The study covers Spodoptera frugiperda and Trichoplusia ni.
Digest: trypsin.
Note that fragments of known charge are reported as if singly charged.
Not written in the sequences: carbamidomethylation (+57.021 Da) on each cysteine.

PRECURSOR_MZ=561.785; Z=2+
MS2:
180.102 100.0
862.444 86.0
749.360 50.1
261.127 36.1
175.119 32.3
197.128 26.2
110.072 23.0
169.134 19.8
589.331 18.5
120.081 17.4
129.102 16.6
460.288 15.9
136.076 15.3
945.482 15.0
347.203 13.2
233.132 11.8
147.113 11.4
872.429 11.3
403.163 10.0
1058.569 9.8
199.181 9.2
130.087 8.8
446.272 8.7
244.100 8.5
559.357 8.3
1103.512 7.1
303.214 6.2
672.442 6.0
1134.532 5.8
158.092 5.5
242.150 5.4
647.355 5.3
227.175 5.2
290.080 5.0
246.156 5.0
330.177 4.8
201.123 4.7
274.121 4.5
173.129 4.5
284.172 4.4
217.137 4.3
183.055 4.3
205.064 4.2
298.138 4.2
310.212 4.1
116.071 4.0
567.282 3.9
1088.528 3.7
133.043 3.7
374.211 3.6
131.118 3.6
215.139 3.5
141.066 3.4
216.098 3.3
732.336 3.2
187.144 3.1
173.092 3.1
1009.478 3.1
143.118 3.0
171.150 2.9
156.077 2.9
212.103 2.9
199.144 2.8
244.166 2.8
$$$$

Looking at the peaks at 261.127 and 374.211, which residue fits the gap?
The residue matching the gap of 113.084 is leucine or isoleucine (L/I), residue mass 113.084.

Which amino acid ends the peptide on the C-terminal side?
Residue: arginine (R).

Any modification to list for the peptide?
Yes, this peptide carries oxidation on M2.

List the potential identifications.
LM(ox)LCEITAR (99%)

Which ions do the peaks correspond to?
862.44 y7, 749.36 y6, 261.13 b2, 175.12 y1, 197.13 b2-64, 589.33 y5, 460.29 y4, 945.48 y8-64, 347.20 y3, 233.13 a2, 403.16 internal LCE, 158.09 y1-17, 246.16 y2, 330.18 y3-17, 310.21 b3-64, 133.04 immonium C(cam), 374.21 b3, 732.34 y6-17, 1009.48 y8